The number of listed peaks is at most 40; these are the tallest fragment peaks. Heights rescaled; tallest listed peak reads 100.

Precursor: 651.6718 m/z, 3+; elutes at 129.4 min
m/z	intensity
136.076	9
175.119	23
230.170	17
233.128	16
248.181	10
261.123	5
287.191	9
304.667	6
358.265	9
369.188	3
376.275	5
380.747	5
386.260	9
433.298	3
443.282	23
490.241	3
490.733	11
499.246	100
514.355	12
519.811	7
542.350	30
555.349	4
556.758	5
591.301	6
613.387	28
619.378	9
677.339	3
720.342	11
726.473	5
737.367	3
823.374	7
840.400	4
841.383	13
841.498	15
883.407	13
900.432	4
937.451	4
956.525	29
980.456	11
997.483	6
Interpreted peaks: imm(Y) 136.076; y1 175.119; cleaved tag 230.170; int. PY-28 233.128; int. PY 261.123; b1 287.191; y4^2+ 304.667; a2 358.265; y5^2+ 369.188; b2 386.260; b3 443.282; y7-18^2+ 490.241; y7-17^2+ 490.733; y7^2+ 499.246; a4 514.355; b4 542.350; y8^2+ 556.758; y4-17 591.301; b5 613.387; y5-17 720.342; b6 726.473; y5 737.367; int. PYENYR 823.374; b7 841.498; y6-17 883.407; y6 900.432; b8 956.525; y7-17 980.456; y7 997.483
Peptide call: [TMT6plex]-GVGVALDDPYENYRR - 0.99
Modified residues: a TMT 6/10/11-plex tag on the N-terminus
Formula: C83[13C]4H134N23[15N]O27
Calculated monoisotopic mass: 1951.9955 Da
Error: -1.0 ppm
Matched intensity: 86%
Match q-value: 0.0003
From protein: Calcium homeostasis endoplasmic reticulum protein (CHERP, Q8IWX8)
Taxon: Homo sapiens
Precursor neutral mass: 1951.994 Da

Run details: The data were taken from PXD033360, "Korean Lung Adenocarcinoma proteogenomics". The origin of the sample is Homo sapiens. Experimental condition: material: lung tissue; clinical group: never-smoker lung adenocarcinoma without EGFR or ALK alteration; extract: tryptic peptides, high-pH reversed-phase fraction, global proteome; fraction: 8. Digestion: trypsin. Mass spectrometer: Q Exactive. Fragmentation method: HCD.